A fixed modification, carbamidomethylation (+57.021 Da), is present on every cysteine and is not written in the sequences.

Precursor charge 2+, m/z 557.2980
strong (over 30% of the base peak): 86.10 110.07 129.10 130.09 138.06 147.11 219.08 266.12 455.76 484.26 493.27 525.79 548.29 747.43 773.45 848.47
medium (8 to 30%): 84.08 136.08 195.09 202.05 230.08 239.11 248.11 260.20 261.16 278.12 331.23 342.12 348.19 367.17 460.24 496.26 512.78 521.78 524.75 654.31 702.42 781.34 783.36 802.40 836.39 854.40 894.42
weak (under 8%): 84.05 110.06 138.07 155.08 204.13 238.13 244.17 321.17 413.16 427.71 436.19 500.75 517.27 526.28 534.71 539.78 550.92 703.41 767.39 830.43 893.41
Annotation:
  110.07 immonium H
  147.11 y1
  548.29 parent-H2O++
  493.27 y9++
  484.26 y9-H2O++
  129.10 y1-H2O
  266.12 b3
  848.47 y8
  86.10 immonium L/I
  747.43 y7
  130.09 y1-NH3
  367.17 b4
  854.40 b9
  260.20 y2
  512.78 y10-H2O++
  84.08 immonium K-NH3
  783.36 b8
  331.23 y3
  239.11 internal HT
  521.78 y10++
  195.09 internal GH
  248.11 b3-H2O
  836.39 b9-H2O
  238.13 a3
  427.71 b9++
  84.05 immonium E-H2O
  436.19 b5-H2O
Best hit: AGHTSTVEALK [99%]
Chemical formula: C47H80N14O17 | Monoisotopic mass: 1112.5826 Da | Backbone bonds with an ion: 7 of 10 | Protein: Aminopeptidase (PSYICH_LOCUS6241, A0A9P0CUU5) | Species: Psylliodes chrysocephalus

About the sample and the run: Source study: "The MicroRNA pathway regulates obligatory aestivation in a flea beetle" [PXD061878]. Sample from Psylliodes chrysocephalus. Proteolysis: trypsin. Run on Q Exactive, fragmented with HCD.